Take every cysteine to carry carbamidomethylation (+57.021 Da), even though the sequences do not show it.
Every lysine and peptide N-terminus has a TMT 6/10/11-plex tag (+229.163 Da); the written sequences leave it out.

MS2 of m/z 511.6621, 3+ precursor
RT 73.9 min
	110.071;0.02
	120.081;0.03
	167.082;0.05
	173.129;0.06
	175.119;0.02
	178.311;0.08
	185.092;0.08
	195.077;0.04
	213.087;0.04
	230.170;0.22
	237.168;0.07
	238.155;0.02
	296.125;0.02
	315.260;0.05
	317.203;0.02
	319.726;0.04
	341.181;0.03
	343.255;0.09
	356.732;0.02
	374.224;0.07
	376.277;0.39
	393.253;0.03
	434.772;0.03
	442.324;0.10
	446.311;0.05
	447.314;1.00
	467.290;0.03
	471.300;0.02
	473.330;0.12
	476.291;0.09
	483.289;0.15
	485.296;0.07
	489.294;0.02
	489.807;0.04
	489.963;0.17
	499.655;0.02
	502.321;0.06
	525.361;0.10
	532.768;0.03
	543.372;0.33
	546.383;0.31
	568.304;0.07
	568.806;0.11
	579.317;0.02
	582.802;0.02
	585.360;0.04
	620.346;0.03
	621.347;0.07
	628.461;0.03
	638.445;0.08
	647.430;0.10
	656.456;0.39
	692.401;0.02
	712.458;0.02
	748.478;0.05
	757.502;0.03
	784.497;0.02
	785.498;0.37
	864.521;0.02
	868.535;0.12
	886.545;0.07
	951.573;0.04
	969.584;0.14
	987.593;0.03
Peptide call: IVTLETTVAK, almost certain
Mods: only the fixed ones
Elemental formula: C64[13C]8H127N13[15N]2O20
Calculated mass: 1531.9591 Da
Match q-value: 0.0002
Neutral mass: 1531.964 Da
What each peak is: {"y1": 376.28, "y2": 447.31, "y3": 546.38, "y4": 647.43, "y5": 748.48, "b1": 343.26, "b2": 442.32, "b3": 543.37, "b4": 656.46, "b5": 785.50, "b6": 886.55, "b7": 987.59, "b3-H2O": 525.36, "b4-H2O": 638.45, "b6-H2O": 868.54, "b7-H2O": 969.58, "a1": 315.26, "a4": 628.46, "a5": 757.50, "tag ion": 230.17}

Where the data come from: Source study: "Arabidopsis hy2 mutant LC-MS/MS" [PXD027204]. In terms of species, the sample is from Arabidopsis thaliana. Sample details: strain: Col-4; material: seedlings; genotype: wild type; medium: half-strength Murashige and Skoog, 1% sucrose, agar; fraction: 5. The proteins underwent trypsin digestion. Acquisition: HCD on Orbitrap Fusion Lumos.